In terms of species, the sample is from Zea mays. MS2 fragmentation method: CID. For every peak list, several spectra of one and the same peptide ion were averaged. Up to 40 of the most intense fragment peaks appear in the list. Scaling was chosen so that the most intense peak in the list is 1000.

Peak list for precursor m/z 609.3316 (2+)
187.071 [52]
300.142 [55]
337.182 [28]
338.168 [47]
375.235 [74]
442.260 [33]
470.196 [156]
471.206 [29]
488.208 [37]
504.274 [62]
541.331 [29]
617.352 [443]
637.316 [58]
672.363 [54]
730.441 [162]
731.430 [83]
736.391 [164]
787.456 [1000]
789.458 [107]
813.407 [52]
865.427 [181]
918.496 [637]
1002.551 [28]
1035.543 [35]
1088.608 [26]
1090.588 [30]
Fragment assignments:
  375.235 y3 +TVR
  504.274 y4 +E
  617.352 y5 +L
  730.441 y6 +I
  787.456 y7 +G
  918.496 y8 +M
  1088.608 y10 +GI
  187.071 b2 +EG
  300.142 b3 +I
  488.208 b5 +MG
  470.196 b5-H2O
  471.206 b5-H2O 13C
Candidate: EGIMGILETVR
Confidence: confident, 99%
Modifications: none | Calculated mass: 1216.6486 Da | Share of listed intensity explained: 75% | Bond coverage: 8 of 10 | Residues the ladder does not order: T9-R11